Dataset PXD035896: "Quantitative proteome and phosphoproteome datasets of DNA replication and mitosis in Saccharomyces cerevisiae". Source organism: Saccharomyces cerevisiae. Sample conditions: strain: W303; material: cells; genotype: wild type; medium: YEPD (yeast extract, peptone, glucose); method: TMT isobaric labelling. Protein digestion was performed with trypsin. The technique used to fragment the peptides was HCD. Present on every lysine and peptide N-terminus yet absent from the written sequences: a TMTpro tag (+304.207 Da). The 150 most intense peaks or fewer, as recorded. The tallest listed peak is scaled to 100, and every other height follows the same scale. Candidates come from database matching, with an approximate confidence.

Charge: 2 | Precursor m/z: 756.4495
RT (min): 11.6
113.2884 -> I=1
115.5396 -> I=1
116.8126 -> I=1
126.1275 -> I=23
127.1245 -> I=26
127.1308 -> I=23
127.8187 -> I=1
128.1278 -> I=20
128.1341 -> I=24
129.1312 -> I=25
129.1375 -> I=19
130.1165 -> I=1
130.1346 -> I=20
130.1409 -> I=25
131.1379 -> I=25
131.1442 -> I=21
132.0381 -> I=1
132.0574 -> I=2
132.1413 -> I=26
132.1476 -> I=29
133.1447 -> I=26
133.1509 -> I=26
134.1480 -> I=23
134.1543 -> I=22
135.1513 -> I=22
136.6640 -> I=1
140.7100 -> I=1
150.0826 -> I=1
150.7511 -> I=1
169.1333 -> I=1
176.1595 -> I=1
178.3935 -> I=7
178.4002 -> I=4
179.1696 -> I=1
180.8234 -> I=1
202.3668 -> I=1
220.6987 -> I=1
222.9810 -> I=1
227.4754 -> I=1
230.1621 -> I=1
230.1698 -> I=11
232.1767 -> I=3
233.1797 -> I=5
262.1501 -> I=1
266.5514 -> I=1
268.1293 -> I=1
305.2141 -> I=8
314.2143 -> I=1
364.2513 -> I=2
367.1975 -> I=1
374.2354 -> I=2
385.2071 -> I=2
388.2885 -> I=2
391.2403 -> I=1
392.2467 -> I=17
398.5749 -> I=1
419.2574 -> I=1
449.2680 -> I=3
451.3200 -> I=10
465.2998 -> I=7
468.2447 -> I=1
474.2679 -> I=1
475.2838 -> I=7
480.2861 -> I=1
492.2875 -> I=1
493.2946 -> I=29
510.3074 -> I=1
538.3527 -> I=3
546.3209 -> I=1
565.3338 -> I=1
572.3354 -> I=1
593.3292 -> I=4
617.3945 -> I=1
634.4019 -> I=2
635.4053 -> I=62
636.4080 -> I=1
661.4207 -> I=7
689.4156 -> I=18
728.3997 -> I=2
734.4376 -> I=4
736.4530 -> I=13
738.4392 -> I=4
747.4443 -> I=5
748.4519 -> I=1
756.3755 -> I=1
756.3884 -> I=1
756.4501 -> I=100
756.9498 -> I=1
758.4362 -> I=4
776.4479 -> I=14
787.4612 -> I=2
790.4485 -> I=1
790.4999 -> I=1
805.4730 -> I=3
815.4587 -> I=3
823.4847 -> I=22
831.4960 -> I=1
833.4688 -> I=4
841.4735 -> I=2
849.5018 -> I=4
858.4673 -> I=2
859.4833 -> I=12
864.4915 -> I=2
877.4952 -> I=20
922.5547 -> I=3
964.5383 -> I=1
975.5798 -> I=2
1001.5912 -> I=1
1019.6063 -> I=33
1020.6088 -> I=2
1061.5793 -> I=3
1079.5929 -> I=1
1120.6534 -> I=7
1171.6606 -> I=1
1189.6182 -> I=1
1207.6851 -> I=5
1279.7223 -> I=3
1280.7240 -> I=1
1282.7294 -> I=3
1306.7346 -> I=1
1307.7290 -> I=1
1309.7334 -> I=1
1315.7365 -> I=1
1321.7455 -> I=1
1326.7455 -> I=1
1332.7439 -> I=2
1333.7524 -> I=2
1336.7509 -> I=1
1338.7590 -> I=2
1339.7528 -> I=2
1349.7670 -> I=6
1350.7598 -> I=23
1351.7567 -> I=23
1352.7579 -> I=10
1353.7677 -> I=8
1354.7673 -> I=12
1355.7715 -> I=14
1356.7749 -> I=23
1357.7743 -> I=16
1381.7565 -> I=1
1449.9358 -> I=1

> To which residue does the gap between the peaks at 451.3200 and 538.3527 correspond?
Here the gap is 87.0327, a match for serine (S) with its residue mass of 87.0320.

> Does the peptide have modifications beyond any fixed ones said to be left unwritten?
Nope.

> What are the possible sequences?
STPVSTPSK (very strong, 99%)

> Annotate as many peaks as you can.
756.4501 (parent++), 635.4053 (y3), 1019.6063 (y7), 493.2946 (b2), 132.1476 (reporter ion), 133.1509 (reporter ion), 127.1245 (reporter ion), 133.1447 (reporter ion), 132.1413 (reporter ion), 131.1379 (reporter ion), 130.1409 (reporter ion), 129.1312 (reporter ion), 128.1341 (reporter ion), 126.1275 (reporter ion), 134.1480 (reporter ion), 127.1308 (reporter ion), 134.1543 (reporter ion), 135.1513 (reporter ion), 823.4847 (y5), 131.1442 (reporter ion), 128.1278 (reporter ion), 877.4952 (b6), 130.1346 (reporter ion), 129.1375 (reporter ion), 689.4156 (b4), 392.2467 (b1), 776.4479 (b5), 736.4530 (y4), 859.4833 (b6-H2O), 451.3200 (y1), 305.2141 (intact tag), 1120.6534 (y8), 661.4207 (a4), 475.2838 (b2-H2O), 465.2998 (a2), 747.4443 (parent-H2O++), 849.5018 (a6), 758.4362 (b5-H2O), 1061.5793 (b8), 922.5547 (y6), 538.3527 (y2), 805.4730 (y5-H2O), 385.2071 (int TPVS), 364.2513 (a1), 1020.6088 (y7 13C), 617.3945 (y3-H2O), 756.9498 (parent++ 13C), 636.4080 (y3 13C), 1001.5912 (y7-H2O), 748.4519 (a5), 510.3074 (y7++), 572.3354 (b3-H2O)

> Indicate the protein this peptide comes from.
Proteasome-interacting protein CIC1 (CIC1, P38779), residues 10 to 18.

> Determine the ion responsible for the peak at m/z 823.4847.
The signal at m/z 823.4847 is annotated y5: the last 5 residues (STPSK), charge 1+.

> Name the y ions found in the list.
y1, y2, y3, y4, y5, y6, y7 and y8.